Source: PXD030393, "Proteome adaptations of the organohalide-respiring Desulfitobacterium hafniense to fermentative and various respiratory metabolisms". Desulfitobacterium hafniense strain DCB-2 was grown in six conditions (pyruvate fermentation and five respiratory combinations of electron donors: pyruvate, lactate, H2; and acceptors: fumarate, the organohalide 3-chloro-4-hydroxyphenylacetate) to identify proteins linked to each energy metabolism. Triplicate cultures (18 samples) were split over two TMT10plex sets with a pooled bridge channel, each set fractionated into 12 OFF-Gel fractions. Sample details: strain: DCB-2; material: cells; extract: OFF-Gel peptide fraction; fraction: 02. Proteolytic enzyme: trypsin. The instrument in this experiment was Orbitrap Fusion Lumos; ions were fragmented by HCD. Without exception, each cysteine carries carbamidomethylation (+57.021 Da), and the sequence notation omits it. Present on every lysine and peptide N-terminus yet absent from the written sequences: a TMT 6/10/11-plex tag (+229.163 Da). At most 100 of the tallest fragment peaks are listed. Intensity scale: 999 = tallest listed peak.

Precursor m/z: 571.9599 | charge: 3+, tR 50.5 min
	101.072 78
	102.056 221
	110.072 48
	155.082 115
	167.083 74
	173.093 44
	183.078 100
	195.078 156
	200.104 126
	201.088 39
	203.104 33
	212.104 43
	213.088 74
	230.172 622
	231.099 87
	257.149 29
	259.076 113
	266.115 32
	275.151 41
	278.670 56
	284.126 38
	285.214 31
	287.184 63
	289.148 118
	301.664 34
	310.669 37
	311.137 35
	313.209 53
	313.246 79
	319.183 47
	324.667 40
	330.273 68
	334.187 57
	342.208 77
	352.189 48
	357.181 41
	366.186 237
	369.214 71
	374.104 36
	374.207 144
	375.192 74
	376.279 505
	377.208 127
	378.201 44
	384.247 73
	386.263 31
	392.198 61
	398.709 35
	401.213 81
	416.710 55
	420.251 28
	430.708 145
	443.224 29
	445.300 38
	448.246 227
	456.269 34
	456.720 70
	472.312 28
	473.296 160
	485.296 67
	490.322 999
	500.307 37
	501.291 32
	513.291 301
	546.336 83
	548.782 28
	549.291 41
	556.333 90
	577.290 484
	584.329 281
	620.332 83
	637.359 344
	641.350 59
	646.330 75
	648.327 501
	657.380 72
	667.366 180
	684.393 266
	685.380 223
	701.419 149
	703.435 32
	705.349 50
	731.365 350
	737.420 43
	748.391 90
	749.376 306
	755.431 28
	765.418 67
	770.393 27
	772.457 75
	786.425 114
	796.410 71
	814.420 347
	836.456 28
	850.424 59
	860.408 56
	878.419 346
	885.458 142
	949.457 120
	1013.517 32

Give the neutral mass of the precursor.
In daltons, 1712.858, from (m/z − 1.00728) × 3.

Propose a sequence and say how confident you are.
M[Oxidation]AEATEAQM[Oxidation]NK
Match probability: 99%

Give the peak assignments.
* 490.322 = y2
* 230.172 = whole tag
* 376.279 = y1
* 648.327 = b4
* 577.290 = b3
* 731.365 = b5-H2O
* 814.420 = b6-CH4SO
* 878.419 = b6
* 637.359 = y3
* 749.376 = b5
* 513.291 = b3-CH4SO
* 584.329 = b4-CH4SO
* 448.246 = b2
* 685.380 = b5-CH4SO
* 102.056 = imm E
* 473.296 = y2-NH3
* 701.419 = y4-CH4SO
* 885.458 = b7-CH4SO
* 377.208 = b1
* 200.104 = int(AQ)
* 949.457 = b7
* 155.082 = int(AT-H2O)
* 183.078 = int(AE-H2O)
* 748.391 = y4-NH3
* 231.099 = int(TE)
* 620.332 = y3-NH3
* 101.072 = imm Q
* 772.457 = y5-CH4SO
* 213.088 = int(TE-H2O)
* 384.247 = b2-CH4SO
* 765.418 = y4
* 287.184 = y3-CH4SO²⁺
* 850.424 = a6
* 860.408 = b6-H2O
* 319.183 = y3²⁺
* 173.093 = int(AT)
* 549.291 = a3
* 201.088 = int(AE)
* 310.669 = y3-NH3²⁺
* 203.104 = int(TE-CO)
* 1013.517 = b8-CH4SO
* 836.456 = y5
* 472.312 = y2-H2O
* 420.251 = a2

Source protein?
ABC transporter related (Dhaf_3134, B8G096), residues 108 to 118.

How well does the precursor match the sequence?
Calculated m/z 571.9566 implies an error of +5.8 ppm.

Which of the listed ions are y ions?
y1, y2, y3, y4 and y5.

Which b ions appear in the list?
b1, b2, b3, b4, b5, b6 and b7.